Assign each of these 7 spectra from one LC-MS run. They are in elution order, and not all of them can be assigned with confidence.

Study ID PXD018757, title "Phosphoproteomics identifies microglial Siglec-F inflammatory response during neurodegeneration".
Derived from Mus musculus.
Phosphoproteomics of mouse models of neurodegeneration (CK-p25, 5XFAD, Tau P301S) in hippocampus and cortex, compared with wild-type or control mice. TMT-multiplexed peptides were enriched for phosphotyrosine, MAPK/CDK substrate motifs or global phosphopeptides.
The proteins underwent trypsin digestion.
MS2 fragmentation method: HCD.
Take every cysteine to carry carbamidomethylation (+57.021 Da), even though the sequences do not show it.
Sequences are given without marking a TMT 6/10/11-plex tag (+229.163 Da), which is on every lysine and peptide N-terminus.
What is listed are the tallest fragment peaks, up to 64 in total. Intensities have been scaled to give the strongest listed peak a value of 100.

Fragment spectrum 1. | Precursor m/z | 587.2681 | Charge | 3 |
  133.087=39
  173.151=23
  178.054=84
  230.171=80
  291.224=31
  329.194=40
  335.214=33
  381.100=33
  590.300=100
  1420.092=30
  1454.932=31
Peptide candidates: {"STGDSQNLGSSS(ph)PGR isolated at M+1": "25%", "STGDSQNLGS(ph)SSPGR isolated at M+1": "10%", "STGDSQNLGSS(ph)SPGR isolated at M+1": "5%"}
Same sequence; the site is what is uncertain.
Measured neutral mass: 1758.782 Da (M+1 peak)
Interpreted peaks for the first candidate:
  133.087=39 <unknown>
  173.151=23 <unknown>
  178.054=84 <unknown>
  230.171=80 <cleaved tag>
  291.224=31 <unknown>
  329.194=40 <y3>
  335.214=33 <unknown>
  381.100=33 <unknown>
  590.300=100 <b4>
  1420.092=30 <unknown>
  1454.932=31 <unknown>

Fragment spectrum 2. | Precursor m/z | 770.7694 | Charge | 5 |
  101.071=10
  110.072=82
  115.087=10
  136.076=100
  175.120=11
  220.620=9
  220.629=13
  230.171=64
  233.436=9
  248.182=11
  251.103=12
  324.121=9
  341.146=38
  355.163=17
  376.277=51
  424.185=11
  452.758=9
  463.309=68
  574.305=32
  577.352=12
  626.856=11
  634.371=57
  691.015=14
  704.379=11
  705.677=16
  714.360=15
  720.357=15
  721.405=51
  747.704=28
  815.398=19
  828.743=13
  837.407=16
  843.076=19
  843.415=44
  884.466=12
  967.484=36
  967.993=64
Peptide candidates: {"QSEPSKHSGFSTSDHSTANT(ph)PQDYSGNSK isolated at M+1": "50%", "QSEPSKHSGFSTSDHS(ph)TANTPQDYSGNSK isolated at M+1": "15%", "QSEPSKHSGFSTSDHST(ph)ANTPQDYSGNSK isolated at M+1": "10%"}
Same sequence; the site is what is uncertain.
Measured neutral mass: 3848.811 Da (M+1 peak)
Interpreted peaks for the first candidate:
  101.071=10 <Q immonium>
  110.072=82 <H immonium>
  115.087=10 <unknown>
  136.076=100 <Y immonium>
  175.120=11 <unknown>
  220.620=9 <unknown>
  220.629=13 <unknown>
  230.171=64 <cleaved tag>
  233.436=9 <unknown>
  248.182=11 <unknown>
  251.103=12 <internal YS>
  324.121=9 <unknown>
  341.146=38 <internal PQD>
  355.163=17 <unknown>
  376.277=51 <y1>
  424.185=11 <unknown>
  452.758=9 <unknown>
  463.309=68 <y2>
  574.305=32 <b3>
  577.352=12 <y3>
  626.856=11 <b7^2>
  634.371=57 <y4>
  691.015=14 <b15^3>
  704.379=11 <y5-NH3>
  705.677=16 <unknown>
  714.360=15 <unknown>
  720.357=15 <unknown>
  721.405=51 <y5>
  747.704=28 <unknown>
  815.398=19 <b19^3>
  828.743=13 <unknown>
  837.407=16 <unknown>
  843.076=19 <unknown>
  843.415=44 <unknown>
  884.466=12 <y6>
  967.484=36 <b14^2>
  967.993=64 <b14^2+i>

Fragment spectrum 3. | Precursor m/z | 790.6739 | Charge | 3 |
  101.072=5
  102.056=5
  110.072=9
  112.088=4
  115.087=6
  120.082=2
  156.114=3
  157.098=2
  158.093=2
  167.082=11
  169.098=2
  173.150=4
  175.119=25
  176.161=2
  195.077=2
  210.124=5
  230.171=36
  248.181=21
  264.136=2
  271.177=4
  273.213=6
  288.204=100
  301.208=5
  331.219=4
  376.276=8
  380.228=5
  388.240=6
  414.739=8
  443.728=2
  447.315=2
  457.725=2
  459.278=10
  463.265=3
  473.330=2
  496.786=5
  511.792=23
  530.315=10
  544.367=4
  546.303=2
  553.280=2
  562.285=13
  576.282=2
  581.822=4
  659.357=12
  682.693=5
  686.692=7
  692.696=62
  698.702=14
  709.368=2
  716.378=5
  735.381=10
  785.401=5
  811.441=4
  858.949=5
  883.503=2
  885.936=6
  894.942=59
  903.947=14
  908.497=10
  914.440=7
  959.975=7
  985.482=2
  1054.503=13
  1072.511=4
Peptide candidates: {"ASAAEGS(ph)EAS(ph)PPS(ph)LRSDLR": "80%", "ASAAEGS(ph)EAS(ph)PPSLRS(ph)DLR": "20%"}
Same sequence; the site is what is uncertain.
Measured neutral mass: 2369.000 Da
Interpreted peaks for the first candidate:
  101.072=5 <unknown>
  102.056=5 <E immonium>
  110.072=9 <unknown>
  112.088=4 <R-NH3 immonium>
  115.087=6 <unknown>
  120.082=2 <unknown>
  156.114=3 <unknown>
  157.098=2 <unknown>
  158.093=2 <y1-NH3>
  167.082=11 <unknown>
  169.098=2 <unknown>
  173.150=4 <unknown>
  175.119=25 <y1>
  176.161=2 <unknown>
  195.077=2 <unknown>
  210.124=5 <unknown>
  230.171=36 <cleaved tag>
  248.181=21 <unknown>
  264.136=2 <unknown>
  271.177=4 <y2-NH3>
  273.213=6 <a1>
  288.204=100 <y2>
  301.208=5 <b1>
  331.219=4 <unknown>
  376.276=8 <unknown>
  380.228=5 <y6^2>
  388.240=6 <b2>
  414.739=8 <y7-H3PO4^2>
  443.728=2 <unknown>
  447.315=2 <unknown>
  457.725=2 <unknown>
  459.278=10 <b3>
  463.265=3 <y8-H3PO4^2>
  473.330=2 <unknown>
  496.786=5 <unknown>
  511.792=23 <y9-H3PO4^2>
  530.315=10 <b4>
  544.367=4 <unknown>
  546.303=2 <unknown>
  553.280=2 <unknown>
  562.285=13 <unknown>
  576.282=2 <unknown>
  581.822=4 <unknown>
  659.357=12 <b5>
  682.693=5 <unknown>
  686.692=7 <unknown>
  692.696=62 <unknown>
  698.702=14 <unknown>
  709.368=2 <unknown>
  716.378=5 <b6>
  735.381=10 <unknown>
  785.401=5 <b7-H3PO4>
  811.441=4 <unknown>
  858.949=5 <unknown>
  883.503=2 <unknown>
  885.936=6 <unknown>
  894.942=59 <unknown>
  903.947=14 <unknown>
  908.497=10 <unknown>
  914.440=7 <b8-H3PO4>
  959.975=7 <unknown>
  985.482=2 <b9-H3PO4>
  1054.503=13 <unknown>
  1072.511=4 <unknown>

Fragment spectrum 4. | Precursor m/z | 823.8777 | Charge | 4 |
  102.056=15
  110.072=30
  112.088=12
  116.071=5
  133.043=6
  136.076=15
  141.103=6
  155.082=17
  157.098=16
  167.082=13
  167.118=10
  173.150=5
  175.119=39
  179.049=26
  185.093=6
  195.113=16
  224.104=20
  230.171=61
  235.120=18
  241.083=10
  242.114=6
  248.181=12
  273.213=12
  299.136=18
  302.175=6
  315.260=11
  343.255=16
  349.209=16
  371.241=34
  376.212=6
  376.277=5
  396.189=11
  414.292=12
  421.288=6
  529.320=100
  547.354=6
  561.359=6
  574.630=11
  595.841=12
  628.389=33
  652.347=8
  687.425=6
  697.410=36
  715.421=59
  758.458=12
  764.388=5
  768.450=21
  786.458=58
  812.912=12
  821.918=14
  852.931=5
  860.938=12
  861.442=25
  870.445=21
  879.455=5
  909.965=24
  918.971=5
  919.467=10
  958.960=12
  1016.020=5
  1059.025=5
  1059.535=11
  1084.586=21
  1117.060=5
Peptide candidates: {"LADVSAPSGGPPPPHS(ph)PYSGPPS(ph)RGS(ph)PVR": "20%", "LADVSAPSGGPPPPHS(ph)PY(ph)SGPPSRGS(ph)PVR": "20%", "LADVSAPSGGPPPPHS(ph)PYS(ph)GPPSRGS(ph)PVR": "10%", "LADVSAPSGGPPPPHSPY(ph)SGPPS(ph)RGS(ph)PVR": "5%"}
Same sequence; the site is what is uncertain.
Measured neutral mass: 3291.482 Da
Interpreted peaks for the first candidate:
  102.056=15 <unknown>
  110.072=30 <H immonium>
  112.088=12 <R-NH3 immonium>
  116.071=5 <unknown>
  133.043=6 <unknown>
  136.076=15 <Y immonium>
  141.103=6 <unknown>
  155.082=17 <internal GP>
  157.098=16 <internal PS-CO>
  167.082=13 <internal PS-H2O>
  167.118=10 <internal PP-CO>
  173.150=5 <unknown>
  175.119=39 <y1>
  179.049=26 <unknown>
  185.093=6 <internal PS>
  195.113=16 <internal PP>
  224.104=20 <internal PSG-H2O>
  230.171=61 <cleaved tag>
  235.120=18 <internal PH>
  241.083=10 <unknown>
  242.114=6 <internal PSG>
  248.181=12 <unknown>
  273.213=12 <unknown>
  299.136=18 <internal PSGG>
  302.175=6 <unknown>
  315.260=11 <a1>
  343.255=16 <b1>
  349.209=16 <unknown>
  371.241=34 <y3>
  376.212=6 <unknown>
  376.277=5 <unknown>
  396.189=11 <internal PSGGP>
  414.292=12 <b2>
  421.288=6 <unknown>
  529.320=100 <b3>
  547.354=6 <unknown>
  561.359=6 <unknown>
  574.630=11 <unknown>
  595.841=12 <unknown>
  628.389=33 <b4>
  652.347=8 <unknown>
  687.425=6 <a5>
  697.410=36 <b5-H2O>
  715.421=59 <b5>
  758.458=12 <a6>
  764.388=5 <unknown>
  768.450=21 <b6-H2O>
  786.458=58 <b6>
  812.912=12 <unknown>
  821.918=14 <unknown>
  852.931=5 <unknown>
  860.938=12 <unknown>
  861.442=25 <unknown>
  870.445=21 <unknown>
  879.455=5 <unknown>
  909.965=24 <unknown>
  918.971=5 <unknown>
  919.467=10 <unknown>
  958.960=12 <unknown>
  1016.020=5 <unknown>
  1059.025=5 <unknown>
  1059.535=11 <unknown>
  1084.586=21 <b10>
  1117.060=5 <unknown>

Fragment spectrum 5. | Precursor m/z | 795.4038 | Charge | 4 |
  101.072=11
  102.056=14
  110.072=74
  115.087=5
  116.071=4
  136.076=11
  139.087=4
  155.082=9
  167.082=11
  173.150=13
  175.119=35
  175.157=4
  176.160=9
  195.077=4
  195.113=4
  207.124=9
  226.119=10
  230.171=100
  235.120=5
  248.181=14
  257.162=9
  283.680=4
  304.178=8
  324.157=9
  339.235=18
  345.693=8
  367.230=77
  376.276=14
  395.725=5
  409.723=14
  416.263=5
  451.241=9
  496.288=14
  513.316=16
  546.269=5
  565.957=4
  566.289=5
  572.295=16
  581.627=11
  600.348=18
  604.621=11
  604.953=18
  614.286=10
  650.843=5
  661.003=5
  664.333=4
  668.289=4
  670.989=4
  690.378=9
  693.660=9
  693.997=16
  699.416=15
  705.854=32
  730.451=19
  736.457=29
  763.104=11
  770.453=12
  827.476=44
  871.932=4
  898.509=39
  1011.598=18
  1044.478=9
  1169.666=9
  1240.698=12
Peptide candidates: {"HPPEQT(ph)N(deam)GVHTPPHVASALAGAVSPGALR": "90%"}
Cleavages seen: 14 of 28
Measured neutral mass: 3177.586 Da
Interpreted peaks:
  101.072=11 <Q immonium>
  102.056=14 <E immonium>
  110.072=74 <H immonium>
  115.087=5 <unknown>
  116.071=4 <unknown>
  136.076=11 <unknown>
  139.087=4 <unknown>
  155.082=9 <internal PG>
  167.082=11 <unknown>
  173.150=13 <unknown>
  175.119=35 <y1>
  175.157=4 <unknown>
  176.160=9 <unknown>
  195.077=4 <unknown>
  195.113=4 <internal PP>
  207.124=9 <internal PH-CO>
  226.119=10 <internal PGA>
  230.171=100 <cleaved tag>
  235.120=5 <internal PH>
  248.181=14 <unknown>
  257.162=9 <y5^2>
  283.680=4 <unknown>
  304.178=8 <unknown>
  324.157=9 <internal PPE>
  339.235=18 <a1>
  345.693=8 <b4^2>
  367.230=77 <b1>
  376.276=14 <unknown>
  395.725=5 <unknown>
  409.723=14 <b5^2>
  416.263=5 <y4>
  451.241=9 <b6-H3PO4^2>
  496.288=14 <y5-NH3>
  513.316=16 <y5>
  546.269=5 <unknown>
  565.957=4 <unknown>
  566.289=5 <unknown>
  572.295=16 <unknown>
  581.627=11 <unknown>
  600.348=18 <y6>
  604.621=11 <unknown>
  604.953=18 <unknown>
  614.286=10 <unknown>
  650.843=5 <unknown>
  661.003=5 <unknown>
  664.333=4 <unknown>
  668.289=4 <unknown>
  670.989=4 <unknown>
  690.378=9 <b4>
  693.660=9 <unknown>
  693.997=16 <unknown>
  699.416=15 <y7>
  705.854=32 <b11-H3PO4^2>
  730.451=19 <unknown>
  736.457=29 <unknown>
  763.104=11 <unknown>
  770.453=12 <y8>
  827.476=44 <y9>
  871.932=4 <unknown>
  898.509=39 <y10>
  1011.598=18 <y11>
  1044.478=9 <unknown>
  1169.666=9 <y13>
  1240.698=12 <y14>

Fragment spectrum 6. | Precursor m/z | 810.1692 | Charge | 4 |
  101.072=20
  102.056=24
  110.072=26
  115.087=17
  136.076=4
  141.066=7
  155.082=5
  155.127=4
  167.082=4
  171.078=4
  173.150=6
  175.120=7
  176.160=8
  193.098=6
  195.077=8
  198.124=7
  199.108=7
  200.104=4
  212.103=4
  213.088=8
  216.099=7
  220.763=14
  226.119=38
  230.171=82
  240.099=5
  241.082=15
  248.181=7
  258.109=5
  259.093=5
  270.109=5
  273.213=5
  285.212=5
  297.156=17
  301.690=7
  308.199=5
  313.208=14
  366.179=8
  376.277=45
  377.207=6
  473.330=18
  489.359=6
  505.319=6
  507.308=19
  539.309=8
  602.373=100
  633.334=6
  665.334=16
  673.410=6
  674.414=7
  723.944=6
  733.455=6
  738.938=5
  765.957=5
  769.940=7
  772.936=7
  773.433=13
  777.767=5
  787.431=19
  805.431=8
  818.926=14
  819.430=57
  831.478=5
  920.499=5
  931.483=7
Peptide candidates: {"M(ox)PALRPPS(ph)PGPPLPQASQEEGTAPEK isolated at M+1": "85%"}
Cleavages seen: 9 of 25
Measured neutral mass: 3236.648 Da (M+1 peak)
Interpreted peaks:
  101.072=20 <Q immonium>
  102.056=24 <E immonium>
  110.072=26 <unknown>
  115.087=17 <unknown>
  136.076=4 <unknown>
  141.066=7 <unknown>
  155.082=5 <unknown>
  155.127=4 <unknown>
  167.082=4 <unknown>
  171.078=4 <unknown>
  173.150=6 <unknown>
  175.120=7 <unknown>
  176.160=8 <unknown>
  193.098=6 <unknown>
  195.077=8 <unknown>
  198.124=7 <unknown>
  199.108=7 <unknown>
  200.104=4 <unknown>
  212.103=4 <unknown>
  213.088=8 <unknown>
  216.099=7 <unknown>
  220.763=14 <unknown>
  226.119=38 <unknown>
  230.171=82 <cleaved tag>
  240.099=5 <unknown>
  241.082=15 <unknown>
  248.181=7 <unknown>
  258.109=5 <unknown>
  259.093=5 <unknown>
  270.109=5 <unknown>
  273.213=5 <unknown>
  285.212=5 <unknown>
  297.156=17 <internal PQA>
  301.690=7 <y3^2>
  308.199=5 <internal PPL>
  313.208=14 <unknown>
  366.179=8 <unknown>
  376.277=45 <y1>
  377.207=6 <b1>
  473.330=18 <unknown>
  489.359=6 <unknown>
  505.319=6 <y2>
  507.308=19 <unknown>
  539.309=8 <b8-H3PO4^2>
  602.373=100 <y3>
  633.334=6 <unknown>
  665.334=16 <b10^2>
  673.410=6 <y4>
  674.414=7 <y4+i>
  723.944=6 <unknown>
  733.455=6 <unknown>
  738.938=5 <unknown>
  765.957=5 <unknown>
  769.940=7 <b13-H3PO4^2>
  772.936=7 <unknown>
  773.433=13 <unknown>
  777.767=5 <unknown>
  787.431=19 <unknown>
  805.431=8 <unknown>
  818.926=14 <b13^2>
  819.430=57 <b13^2+i>
  831.478=5 <y6>
  920.499=5 <unknown>
  931.483=7 <b15^2>

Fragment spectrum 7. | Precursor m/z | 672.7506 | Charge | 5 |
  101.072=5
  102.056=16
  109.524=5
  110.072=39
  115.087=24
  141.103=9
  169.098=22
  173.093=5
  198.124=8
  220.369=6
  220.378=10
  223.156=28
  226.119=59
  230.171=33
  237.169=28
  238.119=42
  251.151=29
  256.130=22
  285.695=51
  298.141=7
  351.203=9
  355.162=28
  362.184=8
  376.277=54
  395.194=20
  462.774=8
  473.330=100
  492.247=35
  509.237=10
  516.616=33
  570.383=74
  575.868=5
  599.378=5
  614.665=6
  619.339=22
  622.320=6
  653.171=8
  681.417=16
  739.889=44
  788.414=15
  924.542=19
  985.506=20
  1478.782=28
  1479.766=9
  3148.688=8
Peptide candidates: {"RTALQQDRFWSDM(ox)SNGMQLMFPPK isolated at M+1": "15%", "RTALQQDRFWSDMSNGMQLM(ox)FPPK isolated at M+1": "15%", "RTALQQDRFWSDMSNGM(ox)QLMFPPK isolated at M+1": "15%", "RTALQQDRFWSDM(ox)SN(deam)GMQLMFPPK": "10%"}
Measured neutral mass: 3358.717 Da (M+1 peak)
Interpreted peaks for the first candidate:
  101.072=5 <Q immonium>
  102.056=16 <unknown>
  109.524=5 <unknown>
  110.072=39 <unknown>
  115.087=24 <unknown>
  141.103=9 <unknown>
  169.098=22 <unknown>
  173.093=5 <unknown>
  198.124=8 <unknown>
  220.369=6 <unknown>
  220.378=10 <unknown>
  223.156=28 <unknown>
  226.119=59 <unknown>
  230.171=33 <cleaved tag>
  237.169=28 <y2^2>
  238.119=42 <unknown>
  251.151=29 <unknown>
  256.130=22 <unknown>
  285.695=51 <y3^2>
  298.141=7 <unknown>
  351.203=9 <unknown>
  355.162=28 <unknown>
  362.184=8 <unknown>
  376.277=54 <y1>
  395.194=20 <unknown>
  462.774=8 <unknown>
  473.330=100 <y2>
  492.247=35 <unknown>
  509.237=10 <unknown>
  516.616=33 <unknown>
  570.383=74 <y3>
  575.868=5 <unknown>
  599.378=5 <unknown>
  614.665=6 <unknown>
  619.339=22 <unknown>
  622.320=6 <unknown>
  653.171=8 <unknown>
  681.417=16 <unknown>
  739.889=44 <y11^2>
  788.414=15 <unknown>
  924.542=19 <unknown>
  985.506=20 <unknown>
  1478.782=28 <y11>
  1479.766=9 <unknown>
  3148.688=8 <unknown>